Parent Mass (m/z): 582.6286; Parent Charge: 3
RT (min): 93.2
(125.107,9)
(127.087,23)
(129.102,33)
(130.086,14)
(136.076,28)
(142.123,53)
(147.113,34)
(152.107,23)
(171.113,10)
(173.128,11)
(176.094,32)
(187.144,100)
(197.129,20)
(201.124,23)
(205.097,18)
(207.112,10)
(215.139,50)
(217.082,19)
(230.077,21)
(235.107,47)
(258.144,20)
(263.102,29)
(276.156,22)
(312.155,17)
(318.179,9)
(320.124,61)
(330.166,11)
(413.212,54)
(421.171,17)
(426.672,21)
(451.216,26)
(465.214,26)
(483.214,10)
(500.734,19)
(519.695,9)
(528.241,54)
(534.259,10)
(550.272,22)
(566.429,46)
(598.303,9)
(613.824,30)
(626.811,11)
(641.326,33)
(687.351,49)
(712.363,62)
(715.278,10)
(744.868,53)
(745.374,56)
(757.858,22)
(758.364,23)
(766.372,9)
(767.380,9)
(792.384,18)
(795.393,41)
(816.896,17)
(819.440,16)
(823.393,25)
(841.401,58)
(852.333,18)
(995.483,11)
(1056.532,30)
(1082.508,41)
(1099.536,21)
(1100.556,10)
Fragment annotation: 147.11 = y1, 276.16 = y2, 413.21 = y3, 207.11 = y3^2, 528.24 = y4, 641.33 = y5, 712.36 = y6, 841.40 = y7, 1056.53 = y9, 613.82 = y11^2, 687.35 = y12^2, 744.87 = y13^2, 795.39 = y14^2, 258.14 = b2, 130.09 = y1-17, 823.39 = y7-18, 129.10 = a1, 318.18 = int FGL, 320.12 = int DFG, 421.17 = int TDFG, 745.37 = y13^2 isotope
Peptide call: (carb)-LTDFGLSKEAIDHEK
Reliability: near certain, 98%
Elemental formula: C76H120N20O27
Precursor mass error: +0.5 ppm
Intensity explained: 44%
Cleavages seen: 12 of 14
From protein: Ribosomal protein S6 kinase alpha-1 (RPS6KA1, Q15418)
Position in protein: 203-217
Observed mass: 1744.864 Da

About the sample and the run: The sample material stems from Homo sapiens. The sample: strain: LoVo. Protease for the digest: trypsin. The peptide ions were fragmented by HCD.